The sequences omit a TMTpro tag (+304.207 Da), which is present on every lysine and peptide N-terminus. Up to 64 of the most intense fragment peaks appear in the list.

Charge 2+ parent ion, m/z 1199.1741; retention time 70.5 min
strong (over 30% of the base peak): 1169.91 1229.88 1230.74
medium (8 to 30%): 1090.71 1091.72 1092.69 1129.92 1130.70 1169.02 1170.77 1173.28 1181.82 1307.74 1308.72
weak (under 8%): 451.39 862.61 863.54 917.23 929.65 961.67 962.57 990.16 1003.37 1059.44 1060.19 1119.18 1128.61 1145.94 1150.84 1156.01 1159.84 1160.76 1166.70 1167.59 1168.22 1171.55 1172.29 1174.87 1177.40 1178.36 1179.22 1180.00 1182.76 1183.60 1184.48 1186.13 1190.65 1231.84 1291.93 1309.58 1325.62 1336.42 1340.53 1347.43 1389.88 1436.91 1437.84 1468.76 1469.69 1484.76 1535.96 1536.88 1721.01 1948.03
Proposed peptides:
1. TITLEVEPSDTIEN(+0.98)VK: very low
Precursor neutral mass: 2396.334 Da
Interpreted peaks: 1169.91: b8-H2O, 1170.77: b8-H2O isotope, 1307.74: y9, 1308.72: y9 isotope, 1090.71: b7, 451.39: y1, 862.61: b5, 961.67: b6, 1535.96: y11, 1159.84: a8, 1536.88: y11 isotope, 1436.91: y10, 1389.88: b10

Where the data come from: The sample was obtained from Homo sapiens. The sample: strain: HEK293T; material: cultured cells; extract: AHA-labelled newly synthesized proteins, streptavidin enrichment. The enzyme used for digestion was trypsin. Mass spectrometer Orbitrap Fusion Lumos, fragmentation CID. Fragment masses are of low resolution, good to about 0.5 m/z.